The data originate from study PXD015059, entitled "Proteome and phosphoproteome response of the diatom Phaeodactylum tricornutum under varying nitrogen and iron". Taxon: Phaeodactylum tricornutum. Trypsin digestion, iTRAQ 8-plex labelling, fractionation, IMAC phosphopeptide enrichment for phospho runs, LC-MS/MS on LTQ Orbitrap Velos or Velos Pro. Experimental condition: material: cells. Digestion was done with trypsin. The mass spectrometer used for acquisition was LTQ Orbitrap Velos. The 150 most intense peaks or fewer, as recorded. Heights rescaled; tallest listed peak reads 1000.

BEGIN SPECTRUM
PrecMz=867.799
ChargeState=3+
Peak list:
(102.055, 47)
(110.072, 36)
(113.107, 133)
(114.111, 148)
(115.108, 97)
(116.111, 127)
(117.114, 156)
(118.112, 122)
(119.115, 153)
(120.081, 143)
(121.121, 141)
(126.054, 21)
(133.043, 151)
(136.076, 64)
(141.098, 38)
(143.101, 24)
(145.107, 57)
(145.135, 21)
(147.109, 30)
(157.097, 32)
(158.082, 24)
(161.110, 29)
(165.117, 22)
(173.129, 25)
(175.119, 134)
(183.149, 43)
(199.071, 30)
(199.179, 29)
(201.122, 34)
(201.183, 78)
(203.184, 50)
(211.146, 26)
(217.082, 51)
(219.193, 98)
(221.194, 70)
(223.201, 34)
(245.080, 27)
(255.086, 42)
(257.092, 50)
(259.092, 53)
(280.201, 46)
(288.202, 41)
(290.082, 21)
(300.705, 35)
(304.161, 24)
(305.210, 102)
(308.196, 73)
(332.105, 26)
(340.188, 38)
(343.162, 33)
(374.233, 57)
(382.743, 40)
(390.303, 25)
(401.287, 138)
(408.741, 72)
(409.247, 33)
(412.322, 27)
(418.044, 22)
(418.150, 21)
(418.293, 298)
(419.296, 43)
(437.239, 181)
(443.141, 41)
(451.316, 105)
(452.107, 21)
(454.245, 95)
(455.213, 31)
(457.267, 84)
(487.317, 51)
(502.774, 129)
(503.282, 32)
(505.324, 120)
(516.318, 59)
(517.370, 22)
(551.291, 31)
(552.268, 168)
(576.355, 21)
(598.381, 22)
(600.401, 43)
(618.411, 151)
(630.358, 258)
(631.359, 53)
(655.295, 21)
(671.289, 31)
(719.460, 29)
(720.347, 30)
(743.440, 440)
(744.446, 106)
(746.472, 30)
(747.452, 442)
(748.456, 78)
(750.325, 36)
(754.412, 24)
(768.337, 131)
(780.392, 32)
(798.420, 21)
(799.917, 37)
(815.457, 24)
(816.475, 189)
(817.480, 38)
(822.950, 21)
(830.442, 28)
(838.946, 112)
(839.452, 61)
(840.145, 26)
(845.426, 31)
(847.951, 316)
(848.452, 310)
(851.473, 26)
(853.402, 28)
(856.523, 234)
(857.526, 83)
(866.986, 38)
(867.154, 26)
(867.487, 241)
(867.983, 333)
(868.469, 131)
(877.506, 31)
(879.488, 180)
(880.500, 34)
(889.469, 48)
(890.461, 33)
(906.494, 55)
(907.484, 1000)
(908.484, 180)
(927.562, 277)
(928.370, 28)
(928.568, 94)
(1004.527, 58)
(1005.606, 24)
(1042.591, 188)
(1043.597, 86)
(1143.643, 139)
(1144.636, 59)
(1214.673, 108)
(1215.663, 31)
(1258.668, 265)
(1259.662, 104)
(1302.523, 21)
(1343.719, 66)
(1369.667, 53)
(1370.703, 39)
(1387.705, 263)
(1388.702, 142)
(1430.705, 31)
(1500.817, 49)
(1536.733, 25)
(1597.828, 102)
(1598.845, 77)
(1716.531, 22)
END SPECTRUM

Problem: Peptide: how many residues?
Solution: Its length is 20 residues.

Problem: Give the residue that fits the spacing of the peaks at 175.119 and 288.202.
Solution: Peak-to-peak difference 113.083; matches leucine or isoleucine (L/I), residue mass 113.084.

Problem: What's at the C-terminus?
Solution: R, arginine.

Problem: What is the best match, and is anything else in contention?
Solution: [+304.2054]-ISLEC[+57.0215]PPLEDTDAILNDILR
ID confidence: 99%

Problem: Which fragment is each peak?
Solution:
907.484 → b(5)
747.452 → b(4)
743.440 → y(6)
847.951 → y(15)(2+)
848.452 → y(15)(2+) iso1
418.293 → b(1)
927.562 → y(8)
1258.668 → y(11)
1387.705 → y(12)
630.358 → y(5)
856.523 → y(7)
1042.591 → y(9)
437.239 → internal PPLE
908.484 → b(5) iso1
879.488 → a(5)
552.268 → internal PPLED
117.114 → reporter
119.115 → reporter
618.411 → b(3)
133.043 → immonium C(cam)
114.111 → reporter
1388.702 → y(12) iso1
121.121 → reporter
1143.643 → y(10)
401.287 → y(3)
175.119 → y(1)
113.107 → reporter
116.111 → reporter
118.112 → reporter
505.324 → b(2)
838.946 → y(15)-18(2+)
1214.673 → b(8)
744.446 → y(6) iso1
1259.662 → y(11) iso1
1597.828 → y(14)
305.210 → cleaved tag
115.108 → reporter
928.568 → y(8) iso1
1043.597 → y(9) iso1
857.526 → y(7) iso1
748.456 → b(4) iso1
1598.845 → y(14) iso1
308.196 → internal PPL
1343.719 → b(9)
839.452 → y(15)-18(2+) iso1
516.318 → y(4)
1004.527 → b(6)
631.359 → y(5) iso1
217.082 → internal DT
487.317 → b(2)-18
889.469 → b(5)-18
102.055 → immonium E
183.149 → internal PL-28
419.296 → b(1) iso1
600.401 → b(3)-18
288.202 → y(2)
340.188 → internal PLE
201.122 → internal SL
343.162 → internal LND
455.213 → internal PLED
671.289 → internal PLEDTD
199.071 → internal DT-18
719.460 → a(4)
211.146 → internal PL
390.303 → a(1)
173.129 → internal SL-28
290.082 → internal EC[+57.0215]